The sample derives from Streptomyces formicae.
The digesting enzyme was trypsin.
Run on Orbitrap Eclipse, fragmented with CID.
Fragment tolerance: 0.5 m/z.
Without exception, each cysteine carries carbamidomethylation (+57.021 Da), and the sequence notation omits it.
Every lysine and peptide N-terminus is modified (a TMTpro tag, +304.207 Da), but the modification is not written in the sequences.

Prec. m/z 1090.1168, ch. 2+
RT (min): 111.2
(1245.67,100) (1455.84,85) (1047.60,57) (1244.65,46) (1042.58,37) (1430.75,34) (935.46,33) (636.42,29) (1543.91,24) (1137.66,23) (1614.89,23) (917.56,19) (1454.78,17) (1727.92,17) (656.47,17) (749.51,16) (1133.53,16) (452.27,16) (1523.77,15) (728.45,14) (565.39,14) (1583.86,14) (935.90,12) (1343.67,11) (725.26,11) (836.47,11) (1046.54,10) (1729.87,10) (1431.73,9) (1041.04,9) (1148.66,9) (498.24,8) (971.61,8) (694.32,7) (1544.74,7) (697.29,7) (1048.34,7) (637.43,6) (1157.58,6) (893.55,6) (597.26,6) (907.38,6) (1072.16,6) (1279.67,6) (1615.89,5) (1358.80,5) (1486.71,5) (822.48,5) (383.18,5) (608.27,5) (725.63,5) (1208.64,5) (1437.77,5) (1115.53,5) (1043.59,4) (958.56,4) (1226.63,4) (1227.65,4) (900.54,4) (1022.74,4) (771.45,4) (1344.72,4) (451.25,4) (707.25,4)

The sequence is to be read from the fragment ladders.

Precursor at m/z 1090.1168 and 2+, hence neutral mass 2178.219 Da.

In the y series, reading runs from the C-terminus and begins at water plus a proton (19.018):
y? 656.47: +637.45 = a gap (residues unknown)
y? 771.45: +114.98 = D
y? 900.54: +129.09 = E
y? 971.61: +71.07 = A
y? 1042.58: +70.97 = A
y? 1157.58: +115.00 = D
y? 1244.65: +87.07 = S
y? 1343.67: +99.02 = V
y? 1430.75: +87.08 = S
y? 1543.91: +113.16 = L/I
y? 1614.89: +70.98 = A
y? 1727.92: +113.03 = L/I
Going from the last y ion to the whole peptide (MH+): 451.31 = F with the terminal +304.21

From a start of one proton (1.007), the b ions read from the N-terminal end:
b1 452.27: +451.26 = F with the terminal +304.21
b2 565.39: +113.12 = L/I
b3 636.42: +71.03 = A
b4 749.51: +113.09 = L/I
b5 836.47: +86.96 = S
b6 935.46: +98.99 = V
b7 1022.74: +87.28 = S
b8 1137.66: +114.92 = D
b9 1208.64: +70.98 = A
b10 1279.67: +71.03 = A
b12 1523.77: +244.10 = a gap consistent with D + E, or F + P, or L/I + M, or M(+15.99) + P
Taking water and the last b ion from MH+ leaves 637.45 = a gap (residues unknown)

Together the steps give FLALSVSDAAED[637.45 Da], with each open stretch written as its mass. Any L could be I.

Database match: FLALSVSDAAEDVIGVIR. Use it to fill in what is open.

637.45 = VIGVIR (calculated 637.428)
The whole peptide comes to 2178.222 Da, against 2178.219 measured.

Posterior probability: 99%
Assignments: {"452.27": "b1", "565.39": "b2", "636.42": "b3", "637.43": "b3 M+1", "656.47": "y6", "749.51": "b4", "771.45": "y7", "836.47": "b5", "900.54": "y8", "917.56": "b6-H2O", "935.46": "b6", "971.61": "y9", "1022.74": "b7", "1042.58": "y10", "1043.59": "y10 M+1", "1137.66": "b8", "1157.58": "y11", "1208.64": "b9", "1226.63": "y12-H2O", "1244.65": "y12", "1279.67": "b10", "1343.67": "y13", "1344.72": "y13 M+1", "1430.75": "y14", "1431.73": "y14 M+1", "1523.77": "b12", "1543.91": "y15", "1544.74": "y15 M+1", "1614.89": "y16", "1615.89": "y16 M+1", "1727.92": "y17"}